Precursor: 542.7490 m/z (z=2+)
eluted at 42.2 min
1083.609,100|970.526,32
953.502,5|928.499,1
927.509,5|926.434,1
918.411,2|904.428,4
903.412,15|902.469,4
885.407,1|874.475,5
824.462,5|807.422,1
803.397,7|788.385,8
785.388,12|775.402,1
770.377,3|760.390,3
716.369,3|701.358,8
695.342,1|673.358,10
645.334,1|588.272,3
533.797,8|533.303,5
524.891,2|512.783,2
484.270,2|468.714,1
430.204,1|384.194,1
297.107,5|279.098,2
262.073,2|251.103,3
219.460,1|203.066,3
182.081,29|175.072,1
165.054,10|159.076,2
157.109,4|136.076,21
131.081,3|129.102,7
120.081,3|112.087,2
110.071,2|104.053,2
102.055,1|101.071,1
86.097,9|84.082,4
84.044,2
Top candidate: ASDRTGLSDY
Confidence: confident, 99%
Lower-ranked matches: none
Modifications: none
Chemical formula: C44H69N13O19
Bonds covered: 6 of 9
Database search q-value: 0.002
Protein's organism: Homo sapiens
Residues whose order the peaks leave open: A1-S2, D3-R4, T5-G6
Peak annotations:
1083.609,100 ?|970.526,32 ?
953.502,5 ?|928.499,1 ?
927.509,5 ?|926.434,1 ?
918.411,2 ?|904.428,4 ?
903.412,15 b9|902.469,4 ?
885.407,1 b9-H2O|874.475,5 ?
824.462,5 ?|807.422,1 ?
803.397,7 ?|788.385,8 b8
785.388,12 ?|775.402,1 ?
770.377,3 b8-H2O|760.390,3 a8
716.369,3 ?|701.358,8 b7
695.342,1 ?|673.358,10 a7
645.334,1 ?|588.272,3 b6
533.797,8 ?|533.303,5 ?
524.891,2 ?|512.783,2 ?
484.270,2 ?|468.714,1 ?
430.204,1 b4|384.194,1 ?
297.107,5 y2|279.098,2 y2-H2O
262.073,2 ?|251.103,3 ?
219.460,1 ?|203.066,3 ?
182.081,29 y1|175.072,1 ?
165.054,10 ?|159.076,2 b2
157.109,4 ?|136.076,21 Y immonium
131.081,3 a2|129.102,7 ?
120.081,3 ?|112.087,2 R-NH3 immonium
110.071,2 ?|104.053,2 ?
102.055,1 ?|101.071,1 ?
86.097,9 L/I immonium|84.082,4 ?
84.044,2 ?

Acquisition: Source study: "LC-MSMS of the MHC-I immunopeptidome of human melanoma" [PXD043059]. The origin of the sample is Homo sapiens. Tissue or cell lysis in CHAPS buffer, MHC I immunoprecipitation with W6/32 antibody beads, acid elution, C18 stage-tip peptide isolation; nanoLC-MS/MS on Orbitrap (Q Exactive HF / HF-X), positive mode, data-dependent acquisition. Sample details: extract: MHC class I immunoprecipitated peptides. No enzymatic digestion preceded the measurement of these peptides.